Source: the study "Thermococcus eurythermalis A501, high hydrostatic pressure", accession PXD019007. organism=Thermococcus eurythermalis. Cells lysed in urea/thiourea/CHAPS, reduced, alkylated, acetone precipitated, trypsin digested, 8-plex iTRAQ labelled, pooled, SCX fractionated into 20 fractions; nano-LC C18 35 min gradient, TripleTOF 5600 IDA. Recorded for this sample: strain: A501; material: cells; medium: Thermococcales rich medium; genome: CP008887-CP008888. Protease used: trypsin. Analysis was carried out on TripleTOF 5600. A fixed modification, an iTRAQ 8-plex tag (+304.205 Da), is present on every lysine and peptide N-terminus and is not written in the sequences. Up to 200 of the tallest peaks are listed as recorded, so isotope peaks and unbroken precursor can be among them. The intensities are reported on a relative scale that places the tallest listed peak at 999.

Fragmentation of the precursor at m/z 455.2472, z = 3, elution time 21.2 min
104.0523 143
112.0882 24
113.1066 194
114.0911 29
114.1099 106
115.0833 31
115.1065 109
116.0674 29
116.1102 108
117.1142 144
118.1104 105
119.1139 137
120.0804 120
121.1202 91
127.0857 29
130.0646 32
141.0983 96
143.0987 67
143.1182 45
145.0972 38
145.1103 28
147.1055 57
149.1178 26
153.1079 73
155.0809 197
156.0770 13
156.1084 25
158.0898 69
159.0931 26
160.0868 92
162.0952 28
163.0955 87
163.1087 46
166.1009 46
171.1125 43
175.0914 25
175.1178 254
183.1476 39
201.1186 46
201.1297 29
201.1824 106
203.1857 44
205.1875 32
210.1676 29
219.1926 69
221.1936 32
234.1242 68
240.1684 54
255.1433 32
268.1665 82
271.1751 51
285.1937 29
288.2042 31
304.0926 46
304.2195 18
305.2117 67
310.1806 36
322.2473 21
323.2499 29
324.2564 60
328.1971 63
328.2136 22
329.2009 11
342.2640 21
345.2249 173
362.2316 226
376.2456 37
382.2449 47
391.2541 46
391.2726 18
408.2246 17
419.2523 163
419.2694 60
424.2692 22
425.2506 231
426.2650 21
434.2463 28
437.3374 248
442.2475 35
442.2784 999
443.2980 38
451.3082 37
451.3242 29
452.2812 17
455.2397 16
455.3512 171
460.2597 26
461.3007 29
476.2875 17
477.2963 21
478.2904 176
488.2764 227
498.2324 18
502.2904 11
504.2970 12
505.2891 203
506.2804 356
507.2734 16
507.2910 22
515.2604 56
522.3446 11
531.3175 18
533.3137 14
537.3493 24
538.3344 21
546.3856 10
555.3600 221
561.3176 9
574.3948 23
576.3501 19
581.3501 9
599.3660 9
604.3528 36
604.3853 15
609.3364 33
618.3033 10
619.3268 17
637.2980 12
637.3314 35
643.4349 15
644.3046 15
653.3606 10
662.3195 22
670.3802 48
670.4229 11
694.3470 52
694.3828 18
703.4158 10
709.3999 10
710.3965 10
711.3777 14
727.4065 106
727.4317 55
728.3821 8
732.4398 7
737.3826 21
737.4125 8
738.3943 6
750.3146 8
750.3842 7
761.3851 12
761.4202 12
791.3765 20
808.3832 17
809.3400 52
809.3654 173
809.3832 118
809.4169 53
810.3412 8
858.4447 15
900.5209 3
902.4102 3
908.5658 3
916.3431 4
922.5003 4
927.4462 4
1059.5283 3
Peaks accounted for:
imm(M) 104.0523
reporter ion 113.1066
reporter ion 114.1099
reporter ion 115.1065
reporter ion 116.1102
reporter ion 117.1142
reporter ion 118.1104
reporter ion 119.1139
reporter ion 121.1202
PG-CO internal 127.0857
GI-CO internal 143.1182
PG internal 155.0809
y1-NH3 158.0898
GI internal 171.1125
y1 175.1178
IPG internal 268.1665
y2-NH3 271.1751
y2 288.2042
MGD internal 304.0926
whole tag 305.2117
y3-NH3 328.1971
y3-NH3 iso1 329.2009
y3 345.2249
b1 362.2316
a2 391.2541
b2 419.2523
y4-NH3 425.2506
y4 442.2784
a3 478.2904
b3-H2O 488.2764
b3 506.2804
y5-NH3 538.3344
y5 555.3600
b4-H2O 619.3268
b4 637.3314
y6-NH3 653.3606
y6 670.3802
b5 694.3470
y7-H2O 709.3999
y7 727.4065
b6-H2O 791.3765
b6 809.3832
y8 858.4447
What it could be:
#1 GGSMGDIPGIR | near certain, 99%
Modified residues: only the fixed ones
Elemental formula: C50[13C]7H98N17[15N]O18S
Monoisotopic mass: 1362.7232 Da
Matched intensity: 58%
Species: Thermococcus eurythermalis
Stretches of unproven order: none